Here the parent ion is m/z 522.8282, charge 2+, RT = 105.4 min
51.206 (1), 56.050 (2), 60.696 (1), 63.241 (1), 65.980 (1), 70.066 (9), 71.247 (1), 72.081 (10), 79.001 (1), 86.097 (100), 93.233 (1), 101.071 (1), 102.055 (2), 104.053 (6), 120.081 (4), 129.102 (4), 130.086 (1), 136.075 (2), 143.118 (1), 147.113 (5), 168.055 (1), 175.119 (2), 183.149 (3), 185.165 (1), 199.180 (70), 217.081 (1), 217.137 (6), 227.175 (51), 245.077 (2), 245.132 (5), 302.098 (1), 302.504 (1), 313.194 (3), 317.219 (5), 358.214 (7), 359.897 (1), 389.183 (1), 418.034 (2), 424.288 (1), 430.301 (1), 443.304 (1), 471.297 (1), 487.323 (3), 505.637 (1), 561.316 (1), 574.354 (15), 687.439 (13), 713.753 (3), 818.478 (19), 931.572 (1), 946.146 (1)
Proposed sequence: ILMLSGIGIK, probability 0.99
Modifications: none | Molecular formula: C48H89N11O12S | Matched intensity: 83% | Cleavages seen: 8 of 9 | Species: Cryptococcus neoformans | Measured neutral mass: 1043.642 Da
Peak annotations: 147.113 y1 +K, 317.219 y3 +GI, 430.301 y4 +I, 487.323 y5 +G, 574.354 y6 +S, 687.439 y7 +L, 818.478 y8 +M, 931.572 y9 +L, 227.175 b2 +IL, 358.214 b3 +M, 471.297 b4 +L, 129.102 y1-H2O, 130.086 y1-NH3, 199.180 a2, 443.304 a4, 217.137 internal LM-CO, 245.132 internal LM, 389.183 internal MLSG, 86.097 Imm-L/I, 104.053 Imm-M

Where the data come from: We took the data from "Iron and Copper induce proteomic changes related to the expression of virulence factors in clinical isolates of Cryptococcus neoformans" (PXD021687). The sample was obtained from Cryptococcus neoformans VNI. The study asks how combined iron and copper exposure changes the cytoplasmic proteome of two clinical isolates of Cryptococcus neoformans var. grubii VNI with high and low pathogenicity. Each isolate was grown in minimal medium with or without 50 µM iron plus 500 µM copper, in four biological replicates, and the conditions were compared by label-free quantitative proteomics. Recorded for this sample: strain: clinical isolate 2807 (VNI); material: cytoplasmic protein extract of yeast cells; medium: minimal medium. Digestion enzyme: trypsin. The data come from Q Exactive HF.